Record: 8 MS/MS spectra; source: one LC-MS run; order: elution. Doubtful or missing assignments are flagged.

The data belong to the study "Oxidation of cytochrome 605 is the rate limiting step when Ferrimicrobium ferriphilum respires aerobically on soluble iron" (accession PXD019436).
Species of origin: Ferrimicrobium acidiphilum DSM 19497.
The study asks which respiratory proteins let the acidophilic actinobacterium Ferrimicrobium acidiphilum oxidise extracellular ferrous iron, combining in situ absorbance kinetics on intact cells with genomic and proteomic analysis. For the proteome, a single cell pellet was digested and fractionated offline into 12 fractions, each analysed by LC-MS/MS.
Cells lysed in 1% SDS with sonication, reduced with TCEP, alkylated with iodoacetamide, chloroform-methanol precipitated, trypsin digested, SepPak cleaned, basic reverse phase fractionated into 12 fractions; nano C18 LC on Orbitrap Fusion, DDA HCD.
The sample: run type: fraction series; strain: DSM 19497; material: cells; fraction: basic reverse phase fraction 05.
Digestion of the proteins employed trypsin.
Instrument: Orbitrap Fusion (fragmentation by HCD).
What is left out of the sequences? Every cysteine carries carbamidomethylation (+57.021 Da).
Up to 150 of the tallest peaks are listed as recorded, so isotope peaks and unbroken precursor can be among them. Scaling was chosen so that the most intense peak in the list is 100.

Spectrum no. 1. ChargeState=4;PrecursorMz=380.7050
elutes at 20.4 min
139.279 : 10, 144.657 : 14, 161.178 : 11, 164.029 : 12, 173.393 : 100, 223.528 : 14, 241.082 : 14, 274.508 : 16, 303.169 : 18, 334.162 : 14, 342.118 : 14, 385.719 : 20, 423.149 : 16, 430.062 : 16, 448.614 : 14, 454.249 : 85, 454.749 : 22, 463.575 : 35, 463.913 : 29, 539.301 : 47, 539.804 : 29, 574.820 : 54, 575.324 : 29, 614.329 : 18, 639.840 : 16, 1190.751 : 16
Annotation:
y5 614.329
y6++ 385.719
y7++ 454.249
y7+++ 303.169
y9++ 539.301
y10++ 574.820
y7++ isotope 454.749
y9++ isotope 539.804
y10++ isotope 575.324
Call: LEEAGLHRPQVDR 90%
Explained intensity: 47% | Source protein: Esterase EstB (estB, A0A0D8FW47) | Organism: Ferrimicrobium acidiphilum

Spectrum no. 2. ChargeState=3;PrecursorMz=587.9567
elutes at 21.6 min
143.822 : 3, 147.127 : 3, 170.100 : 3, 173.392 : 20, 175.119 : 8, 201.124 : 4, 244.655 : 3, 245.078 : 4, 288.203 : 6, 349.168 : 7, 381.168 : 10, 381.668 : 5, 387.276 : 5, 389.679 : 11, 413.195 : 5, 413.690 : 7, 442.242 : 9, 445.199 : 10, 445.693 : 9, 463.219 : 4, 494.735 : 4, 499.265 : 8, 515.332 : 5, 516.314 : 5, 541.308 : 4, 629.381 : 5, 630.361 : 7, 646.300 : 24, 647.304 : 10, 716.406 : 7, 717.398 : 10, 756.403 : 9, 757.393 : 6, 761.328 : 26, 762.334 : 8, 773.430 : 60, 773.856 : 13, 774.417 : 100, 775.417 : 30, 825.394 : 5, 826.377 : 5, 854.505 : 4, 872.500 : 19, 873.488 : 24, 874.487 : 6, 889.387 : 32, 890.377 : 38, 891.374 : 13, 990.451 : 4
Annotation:
y1 175.119
y2 288.203
y3 387.276
y4 515.332
y5 630.361
y6 717.398
y7 774.417
y8 873.488
b4 442.242
b5 499.265
b6 646.300
b7 761.328
b7++ 381.168
b8 889.387
b8++ 445.199
b9++ 494.735
y7-H2O 756.403
y7-NH3 757.393
b8-CH4SO 825.394
b7++ isotope 381.668
b6 isotope 647.304
b7 isotope 762.334
y7 isotope 775.417
y8 isotope 874.487
Call: GRVEGM(ox)DQVGSN(deam)QVIR 55% / GRVEGM(ox)DQVGSNQ(deam)VIR 40%
Source protein: Elongation factor G (fusA2, A0A0D8FXL9) | Organism: Ferrimicrobium acidiphilum

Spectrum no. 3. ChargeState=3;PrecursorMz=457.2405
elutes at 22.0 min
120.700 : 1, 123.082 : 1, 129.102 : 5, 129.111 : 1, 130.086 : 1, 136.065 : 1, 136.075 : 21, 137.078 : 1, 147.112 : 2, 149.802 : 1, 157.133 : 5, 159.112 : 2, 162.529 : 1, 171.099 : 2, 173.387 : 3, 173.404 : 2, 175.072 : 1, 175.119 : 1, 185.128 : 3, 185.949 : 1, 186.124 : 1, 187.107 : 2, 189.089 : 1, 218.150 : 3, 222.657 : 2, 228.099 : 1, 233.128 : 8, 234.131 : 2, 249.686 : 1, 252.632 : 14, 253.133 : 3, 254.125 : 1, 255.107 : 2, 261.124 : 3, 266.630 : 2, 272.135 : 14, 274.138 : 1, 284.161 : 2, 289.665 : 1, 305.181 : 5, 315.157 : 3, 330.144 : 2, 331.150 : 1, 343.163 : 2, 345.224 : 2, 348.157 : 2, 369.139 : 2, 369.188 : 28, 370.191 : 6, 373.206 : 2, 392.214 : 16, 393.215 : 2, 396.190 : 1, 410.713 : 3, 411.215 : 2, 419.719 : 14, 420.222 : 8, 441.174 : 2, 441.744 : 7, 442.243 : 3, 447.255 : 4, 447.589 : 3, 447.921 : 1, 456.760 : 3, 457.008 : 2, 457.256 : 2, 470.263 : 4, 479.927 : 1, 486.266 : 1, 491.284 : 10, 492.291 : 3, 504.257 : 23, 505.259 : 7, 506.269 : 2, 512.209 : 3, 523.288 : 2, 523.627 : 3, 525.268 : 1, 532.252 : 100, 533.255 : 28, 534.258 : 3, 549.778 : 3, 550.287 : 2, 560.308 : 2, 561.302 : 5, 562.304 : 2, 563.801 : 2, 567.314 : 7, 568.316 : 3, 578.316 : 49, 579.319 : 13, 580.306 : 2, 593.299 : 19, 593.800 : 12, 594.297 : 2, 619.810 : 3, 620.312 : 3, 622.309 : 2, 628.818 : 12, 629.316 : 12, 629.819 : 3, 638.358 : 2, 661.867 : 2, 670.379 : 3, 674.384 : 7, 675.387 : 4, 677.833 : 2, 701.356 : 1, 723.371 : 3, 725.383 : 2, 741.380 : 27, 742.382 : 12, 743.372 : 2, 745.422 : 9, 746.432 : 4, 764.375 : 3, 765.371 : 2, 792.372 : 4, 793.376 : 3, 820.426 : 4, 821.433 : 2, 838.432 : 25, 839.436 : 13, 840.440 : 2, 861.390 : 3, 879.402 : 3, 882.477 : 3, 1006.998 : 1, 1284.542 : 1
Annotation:
y1 175.119
y3 345.224
y5 561.302
y6 674.384
y7 745.422
y8 882.477
y8++ 441.744
y9++ 506.269
y10++ 549.778
y11++ 593.299
y12++ 628.818
b2 185.128
y12-H2O++ 619.810
a2 157.133
y8++ isotope 442.243
y5 isotope 562.304
y11++ isotope 593.800
y11++ 2nd isotope 594.297
y12-H2O++ isotope 620.312
y12++ isotope 629.316
y12++ 2nd isotope 629.819
y6 isotope 675.387
y7 isotope 746.432
Call: LASSEHAISEAVR 90%
Explained intensity: 17% | Source protein: Alanine dehydrogenase 1 (ald, A0A0D8FYF4) | Organism: Ferrimicrobium acidiphilum

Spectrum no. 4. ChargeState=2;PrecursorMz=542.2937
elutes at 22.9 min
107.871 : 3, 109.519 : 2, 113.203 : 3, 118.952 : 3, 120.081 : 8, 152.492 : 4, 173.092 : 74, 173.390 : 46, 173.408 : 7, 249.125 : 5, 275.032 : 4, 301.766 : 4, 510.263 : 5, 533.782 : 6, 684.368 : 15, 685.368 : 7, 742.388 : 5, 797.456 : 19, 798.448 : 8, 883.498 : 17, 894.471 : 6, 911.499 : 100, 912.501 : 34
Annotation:
y2 173.092
b6 684.368
b7 797.456
b8 911.499
b8-NH3 894.471
a8 883.498
precursor-NH3++ 533.782
b6 isotope 685.368
b8 isotope 912.501
Call: ISRPTELNPG 75%

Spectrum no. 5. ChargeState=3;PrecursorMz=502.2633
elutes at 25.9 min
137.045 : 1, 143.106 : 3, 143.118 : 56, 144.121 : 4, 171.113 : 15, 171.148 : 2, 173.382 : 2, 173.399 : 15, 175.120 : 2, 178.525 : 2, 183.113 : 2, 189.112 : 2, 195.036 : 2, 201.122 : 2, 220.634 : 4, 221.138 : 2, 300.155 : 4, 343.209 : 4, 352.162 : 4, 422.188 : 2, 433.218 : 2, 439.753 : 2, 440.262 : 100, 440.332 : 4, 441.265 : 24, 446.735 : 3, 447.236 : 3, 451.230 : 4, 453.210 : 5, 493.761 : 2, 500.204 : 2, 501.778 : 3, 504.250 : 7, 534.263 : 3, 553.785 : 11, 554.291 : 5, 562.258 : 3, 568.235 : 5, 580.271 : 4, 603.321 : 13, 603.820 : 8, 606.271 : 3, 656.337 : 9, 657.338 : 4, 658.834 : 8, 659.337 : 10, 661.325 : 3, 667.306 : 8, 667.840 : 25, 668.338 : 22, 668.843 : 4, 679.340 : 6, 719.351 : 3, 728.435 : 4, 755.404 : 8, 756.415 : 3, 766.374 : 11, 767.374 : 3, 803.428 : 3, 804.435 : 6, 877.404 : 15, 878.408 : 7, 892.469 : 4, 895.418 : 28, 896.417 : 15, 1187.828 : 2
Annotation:
y1 175.120
y3 343.209
y4 440.262
y4++ 220.634
y6 656.337
y7 755.404
y8 892.469
y8++ 446.735
y9++ 504.250
y10++ 553.785
y11++ 603.321
y12++ 667.840
b2 171.113
b3 300.155
y12-H2O++ 658.834
a2 143.118
VT-H2O internal 183.113
VT internal 201.122
VDH internal 352.162
VVDH internal 451.230
DHVT internal 453.210
a2 isotope 144.121
y4++ isotope 221.138
y4 isotope 441.265
y8++ isotope 447.236
y10++ isotope 554.291
y11++ isotope 603.820
y6 isotope 657.338
y12-H2O++ isotope 659.337
y12++ isotope 668.338
y12++ 2nd isotope 668.843
Call: GIEVVDHVTN(deam)PPAR 98%
Explained intensity: 67% | Source protein: DNA topoisomerase 1 (topA, A0A0D8FUM1) | Organism: Ferrimicrobium acidiphilum

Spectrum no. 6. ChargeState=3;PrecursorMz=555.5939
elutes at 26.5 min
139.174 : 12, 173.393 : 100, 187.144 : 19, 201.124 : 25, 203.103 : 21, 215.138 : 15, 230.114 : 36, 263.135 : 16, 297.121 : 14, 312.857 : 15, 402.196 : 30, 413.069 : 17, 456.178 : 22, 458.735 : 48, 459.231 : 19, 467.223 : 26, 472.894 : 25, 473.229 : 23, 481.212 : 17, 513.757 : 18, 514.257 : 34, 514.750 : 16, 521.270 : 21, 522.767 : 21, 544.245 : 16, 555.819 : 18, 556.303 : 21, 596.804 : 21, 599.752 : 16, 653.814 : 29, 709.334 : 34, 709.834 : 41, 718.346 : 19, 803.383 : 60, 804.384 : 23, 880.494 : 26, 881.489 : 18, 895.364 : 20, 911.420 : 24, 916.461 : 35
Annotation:
y3 467.223
y7 803.383
y7++ 402.196
y8 916.461
y8++ 458.735
y9++ 522.767
y11++ 653.814
y9-H2O++ 513.757
y9-NH3++ 514.257
y12-NH3++ 709.334
b4-H2O 456.178
a2 203.103
TQ internal 230.114
y12-NH3++ isotope 709.834
y7 isotope 804.384
Call: ETQDFQLGAAHYER 90%
Explained intensity: 46% | Source protein: 3-isopropylmalate dehydrogenase (leuB, A0A0D8FWL2) | Organism: Ferrimicrobium acidiphilum

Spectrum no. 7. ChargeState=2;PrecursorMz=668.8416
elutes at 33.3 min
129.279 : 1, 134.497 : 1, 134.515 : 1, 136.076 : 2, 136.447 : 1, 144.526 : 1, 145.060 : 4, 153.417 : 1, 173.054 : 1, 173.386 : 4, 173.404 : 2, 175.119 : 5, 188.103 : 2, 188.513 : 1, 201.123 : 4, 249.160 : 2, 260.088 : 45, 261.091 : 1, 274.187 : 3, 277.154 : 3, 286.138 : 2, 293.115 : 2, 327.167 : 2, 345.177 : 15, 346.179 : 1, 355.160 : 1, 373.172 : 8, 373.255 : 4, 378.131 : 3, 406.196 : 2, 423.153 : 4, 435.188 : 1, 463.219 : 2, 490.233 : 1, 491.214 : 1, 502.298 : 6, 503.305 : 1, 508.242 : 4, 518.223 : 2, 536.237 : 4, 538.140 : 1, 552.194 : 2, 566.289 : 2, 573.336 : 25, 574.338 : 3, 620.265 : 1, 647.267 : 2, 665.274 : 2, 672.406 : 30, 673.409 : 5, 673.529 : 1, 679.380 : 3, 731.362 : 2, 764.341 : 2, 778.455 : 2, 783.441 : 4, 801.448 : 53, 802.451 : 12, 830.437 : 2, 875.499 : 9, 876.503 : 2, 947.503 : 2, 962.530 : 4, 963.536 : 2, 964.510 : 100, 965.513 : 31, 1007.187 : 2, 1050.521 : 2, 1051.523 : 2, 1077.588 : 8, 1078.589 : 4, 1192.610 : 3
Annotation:
y1 175.119
y2 274.187
y3 373.255
y4 502.298
y5 573.336
y6 672.406
y7 801.448
y8 964.510
y9 1077.588
y10 1192.610
b2 145.060
b3 260.088
b4 373.172
b5 536.237
b6 665.274
b7 764.341
y7-H2O 783.441
b4-H2O 355.160
b5-H2O 518.223
b6-H2O 647.267
a4 345.177
a5 508.242
GD internal 173.054
IY-CO internal 249.160
IY internal 277.154
GDI internal 286.138
YQ(deam) internal 293.115
IYQ(deam) internal 406.196
YQ(deam)VA internal 463.219
immonium Y 136.076
b3 isotope 261.091
a4 isotope 346.179
y4 isotope 503.305
y5 isotope 574.338
y6 isotope 673.409
y7 isotope 802.451
y8 isotope 965.513
y9 isotope 1078.589
Call: SGDIYQ(deam)VAEVVR 99%
Explained intensity: 85% | Source protein: RNA polymerase-binding transcription factor CarD (carD, A0A0D8FXJ4) | Organism: Ferrimicrobium acidiphilum

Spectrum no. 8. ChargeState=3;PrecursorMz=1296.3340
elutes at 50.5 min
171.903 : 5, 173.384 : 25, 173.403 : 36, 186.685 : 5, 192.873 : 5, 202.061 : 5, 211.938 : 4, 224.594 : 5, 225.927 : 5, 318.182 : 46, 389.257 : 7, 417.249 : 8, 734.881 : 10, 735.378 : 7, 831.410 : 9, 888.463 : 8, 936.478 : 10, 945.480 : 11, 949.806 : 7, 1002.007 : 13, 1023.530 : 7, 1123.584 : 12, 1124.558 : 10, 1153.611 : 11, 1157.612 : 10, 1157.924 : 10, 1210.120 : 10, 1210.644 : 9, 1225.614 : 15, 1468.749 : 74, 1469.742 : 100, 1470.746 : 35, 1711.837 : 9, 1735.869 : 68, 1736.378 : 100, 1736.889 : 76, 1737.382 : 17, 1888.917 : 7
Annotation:
y8 936.478
y10 1124.558
y11 1225.614
y13 1469.742
y15 1711.837
y32++ 1735.869
b3 318.182
b4 417.249
a4 389.257
y13 isotope 1470.746
y32++ isotope 1736.378
y32++ 2nd isotope 1736.889
y32++ 3rd isotope 1737.382
Call: AVFVPNASYSGPVKPSLSQFVELPFTSTSAEFN(deam)VLR 45% / AVFVPNASYSGPVKPSLSQ(deam)FVELPFTSTSAEFNVLR 5%